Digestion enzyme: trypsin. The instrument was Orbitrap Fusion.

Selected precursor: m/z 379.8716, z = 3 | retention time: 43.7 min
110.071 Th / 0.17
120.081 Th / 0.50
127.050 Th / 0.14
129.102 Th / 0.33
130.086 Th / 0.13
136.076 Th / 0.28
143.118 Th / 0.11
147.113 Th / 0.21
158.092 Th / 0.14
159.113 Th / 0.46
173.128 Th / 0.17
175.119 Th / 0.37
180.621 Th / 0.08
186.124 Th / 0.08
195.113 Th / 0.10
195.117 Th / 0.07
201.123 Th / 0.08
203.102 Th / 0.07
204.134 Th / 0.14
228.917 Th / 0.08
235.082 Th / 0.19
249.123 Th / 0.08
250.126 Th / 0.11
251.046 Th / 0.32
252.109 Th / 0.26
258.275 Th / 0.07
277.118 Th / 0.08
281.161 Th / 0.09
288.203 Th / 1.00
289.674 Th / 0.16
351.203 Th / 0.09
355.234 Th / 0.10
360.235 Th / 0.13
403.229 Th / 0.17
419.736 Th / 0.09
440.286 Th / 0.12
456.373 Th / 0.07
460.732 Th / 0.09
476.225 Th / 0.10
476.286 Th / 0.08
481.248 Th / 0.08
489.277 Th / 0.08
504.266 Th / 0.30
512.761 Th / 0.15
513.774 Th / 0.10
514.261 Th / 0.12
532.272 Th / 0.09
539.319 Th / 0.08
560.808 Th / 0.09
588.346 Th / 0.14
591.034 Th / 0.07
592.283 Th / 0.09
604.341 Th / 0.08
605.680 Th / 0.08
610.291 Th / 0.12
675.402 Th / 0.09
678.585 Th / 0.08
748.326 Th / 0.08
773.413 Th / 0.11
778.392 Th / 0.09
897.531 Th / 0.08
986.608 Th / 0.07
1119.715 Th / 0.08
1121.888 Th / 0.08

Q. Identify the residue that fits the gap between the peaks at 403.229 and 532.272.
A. Difference 129.043, in line with glutamate (E) (residue mass 129.043).

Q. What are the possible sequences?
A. LNHQLEDLR
Confidence in the match: very strong

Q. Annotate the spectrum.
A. 175.119 -> y1, 288.203 -> y2, 403.229 -> y3, 532.272 -> y4, 773.413 -> y6, 512.761 -> y8(2+), 158.092 -> y1-NH3, 514.261 -> y4-H2O, 476.225 -> b4-NH3, 110.071 -> imm. H

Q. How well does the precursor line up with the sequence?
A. The theoretical value, m/z 379.8719, yields a relative error of -0.7 ppm.

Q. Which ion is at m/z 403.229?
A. The peak at m/z 403.229 is y3: the last 3 residues (DLR), charge 1+.

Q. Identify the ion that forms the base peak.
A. You are looking at y2 at m/z 288.203, which corresponds to the last 2 residues (LR), charge 1+.

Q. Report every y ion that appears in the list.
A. y1, y2, y3, y4, y6 and y8.